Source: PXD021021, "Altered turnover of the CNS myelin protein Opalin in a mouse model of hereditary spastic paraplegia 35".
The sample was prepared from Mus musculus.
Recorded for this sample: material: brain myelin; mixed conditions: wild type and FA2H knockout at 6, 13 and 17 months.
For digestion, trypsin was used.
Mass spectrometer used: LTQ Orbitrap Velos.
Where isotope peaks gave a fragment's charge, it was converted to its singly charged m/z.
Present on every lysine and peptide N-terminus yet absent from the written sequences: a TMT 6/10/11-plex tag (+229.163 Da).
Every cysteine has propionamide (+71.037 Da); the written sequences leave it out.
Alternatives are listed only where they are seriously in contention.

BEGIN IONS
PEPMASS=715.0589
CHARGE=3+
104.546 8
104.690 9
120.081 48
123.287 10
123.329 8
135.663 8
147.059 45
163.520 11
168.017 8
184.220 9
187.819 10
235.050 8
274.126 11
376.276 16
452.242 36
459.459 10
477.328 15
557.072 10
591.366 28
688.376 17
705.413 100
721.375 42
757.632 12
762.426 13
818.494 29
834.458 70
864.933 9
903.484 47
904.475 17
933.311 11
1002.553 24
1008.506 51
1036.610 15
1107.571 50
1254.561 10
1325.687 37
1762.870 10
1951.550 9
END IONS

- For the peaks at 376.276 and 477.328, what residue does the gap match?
  With a residue mass of 101.048, threonine (T) matches the gap of 101.052.

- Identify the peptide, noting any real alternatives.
  1. TGEGFLCVFAINNTK (prob. 99%)

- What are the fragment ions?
  y1 +K at 376.276; y2 +T at 477.328; y3 +N at 591.366; y4 +N at 705.413; y5 +I at 818.494; y7 +FA at 1036.610; b5 at 721.375; b6 +L at 834.458; b7 +C at 1008.506; b8 +V at 1107.571; b10 +FA at 1325.687; y4-NH3 at 688.376; F immonium at 120.081

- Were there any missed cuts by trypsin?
  Count: 0.

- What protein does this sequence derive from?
  GTPase KRas (Kras, P32883), residues 74 to 88; number of other genes with the same peptide: 4.

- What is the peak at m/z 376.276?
  That peak, m/z 376.276, is y1: the last residue (K), charge 1+.

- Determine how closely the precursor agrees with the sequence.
  Using the theoretical m/z of 715.0589, one obtains an error of 0.0 ppm.